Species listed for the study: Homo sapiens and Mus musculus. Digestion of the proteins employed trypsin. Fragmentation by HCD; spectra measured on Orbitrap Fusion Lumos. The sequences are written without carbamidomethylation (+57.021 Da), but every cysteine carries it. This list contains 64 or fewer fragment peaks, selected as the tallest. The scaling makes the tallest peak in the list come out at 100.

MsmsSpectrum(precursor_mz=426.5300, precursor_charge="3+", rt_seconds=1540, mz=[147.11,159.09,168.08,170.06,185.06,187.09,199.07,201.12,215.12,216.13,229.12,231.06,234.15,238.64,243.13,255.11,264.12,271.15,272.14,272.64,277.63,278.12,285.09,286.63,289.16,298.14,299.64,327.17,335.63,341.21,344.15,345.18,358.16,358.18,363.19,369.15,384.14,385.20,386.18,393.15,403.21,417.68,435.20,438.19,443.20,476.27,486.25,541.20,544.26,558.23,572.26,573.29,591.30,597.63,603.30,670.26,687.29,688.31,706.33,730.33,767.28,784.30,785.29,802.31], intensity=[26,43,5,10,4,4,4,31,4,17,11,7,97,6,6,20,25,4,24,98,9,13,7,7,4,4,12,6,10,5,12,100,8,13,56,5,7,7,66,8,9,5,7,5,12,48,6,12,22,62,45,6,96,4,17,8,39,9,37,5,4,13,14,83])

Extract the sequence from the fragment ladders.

The precursor ion (m/z 426.5300, charge 3+) has a neutral mass of 1276.568 Da.

y ladder as read from the C-terminus, with water plus a proton (19.018) as the base:
y1 147.11: +128.09 = K
y2 234.15: +87.04 = S
y3 363.19: +129.04 = E
y4 476.27: +113.08 = L/I
y5 591.30: +115.03 = D
y6 706.33: +115.03 = D
Last y -> MH+ (whole peptide): 571.25 = a gap, not read here

With a proton (1.007) as the starting point, the b ladder from the N-terminus reads:
b2 272.14: +271.13 = a gap that could be D + R
b3 386.18: +114.04 = N
b4 572.26: +186.08 = W
b5 687.29: +115.03 = D
b6 802.31: +115.02 = D

So far the sequence reads <271.13>NWDDLESK, with masses in place of the unread parts. L = Leu or Ile.

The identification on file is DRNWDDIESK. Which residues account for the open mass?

- DR: calculated 271.128, observed 271.13
Its calculated mass is 1276.568 Da, and the precursor gives 1276.568.

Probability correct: 99%
Peak labels: 345.18 = y3-H2O; 234.15 = y2; 591.30 = y5; 802.31 = b6; 386.18 = b3; 363.19 = y3; 476.27 = y4; 572.26 = b4; 159.09 = immonium W; 687.29 = b5; 706.33 = y6; 201.12 = internal-DI-CO; 147.11 = y1; 272.14 = b2; 544.26 = a4; 255.11 = b2-NH3; 216.13 = y2-H2O; 785.29 = b6-NH3; 358.18 = a3; 278.12 = b4-NH3(2+); 784.30 = b6-H2O; 344.15 = b5(2+); 229.12 = internal-DI; 335.63 = b5-NH3(2+); 277.63 = b4-H2O(2+); 393.15 = b6-NH3(2+); 358.16 = internal-DIE; 670.26 = b5-NH3; 231.06 = internal-DD; 286.63 = b4(2+); 573.29 = y5-H2O; 238.64 = y4(2+); 243.13 = internal-IE; 438.19 = y7-NH3(2+); 369.15 = b3-NH3; 271.15 = internal-RN; 298.14 = y7(3+)